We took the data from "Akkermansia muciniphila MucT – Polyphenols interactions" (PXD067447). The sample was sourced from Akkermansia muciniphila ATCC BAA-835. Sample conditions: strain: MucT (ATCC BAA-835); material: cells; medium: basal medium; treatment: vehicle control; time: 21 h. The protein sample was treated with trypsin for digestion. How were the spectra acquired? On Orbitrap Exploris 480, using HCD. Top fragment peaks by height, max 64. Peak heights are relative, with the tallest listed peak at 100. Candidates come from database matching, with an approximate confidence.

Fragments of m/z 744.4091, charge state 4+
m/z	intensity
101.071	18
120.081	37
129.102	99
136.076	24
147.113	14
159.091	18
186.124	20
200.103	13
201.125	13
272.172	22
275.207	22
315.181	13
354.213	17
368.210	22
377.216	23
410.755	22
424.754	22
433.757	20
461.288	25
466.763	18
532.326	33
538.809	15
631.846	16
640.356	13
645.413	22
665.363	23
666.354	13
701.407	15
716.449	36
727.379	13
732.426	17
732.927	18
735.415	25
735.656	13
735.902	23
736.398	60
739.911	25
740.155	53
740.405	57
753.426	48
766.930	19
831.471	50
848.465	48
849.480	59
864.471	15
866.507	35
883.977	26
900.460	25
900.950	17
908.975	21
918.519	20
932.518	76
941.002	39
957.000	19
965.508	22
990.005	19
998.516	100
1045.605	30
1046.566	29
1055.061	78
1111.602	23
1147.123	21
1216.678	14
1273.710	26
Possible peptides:
* QAGKPTVAILDNAYMKDLLTDALAWKK (99%)
Molecular formula: C135H220N34O39S
Theoretical neutral mass: 2973.5998 Da
Precursor error: +2.5 ppm
Neutral mass: 2973.607 Da
What each peak is:
101.071 → a1
129.102 → y1-H2O
136.076 → immonium Y
147.113 → y1
159.091 → immonium W
186.124 → int GK
200.103 → b2
201.125 → int TV
275.207 → y2
315.181 → int WK
354.213 → int AGKP
368.210 → b8-H2O 2+
377.216 → b8 2+
424.754 → b9-H2O 2+
433.757 → b9 2+
461.288 → y3
466.763 → y8 2+
532.326 → y4
538.809 → b11-H2O 2+
631.846 → b13-NH3 2+
640.356 → b13 2+
645.413 → y5
665.363 → b7-NH3
701.407 → y12 2+
716.449 → y6
735.415 → b8-H2O
736.398 → b8-NH3
739.911 → precursor-H2O 4+
740.155 → precursor-NH3 4+
740.405 → precursor-NH3 4+ M+1
753.426 → b8
766.930 → y13 2+
831.471 → y7
848.465 → y14 2+
849.480 → b9-NH3
866.507 → b9
883.977 → y15 2+
900.460 → b17-NH3 2+
908.975 → b17 2+
932.518 → y8
941.002 → y16 2+
957.000 → b18-NH3 2+
965.508 → b18 2+
990.005 → y17-NH3 2+
998.516 → y17 2+
1045.605 → y9
1055.061 → y18 2+
1111.602 → y19 2+
1147.123 → y20 2+
1273.710 → y11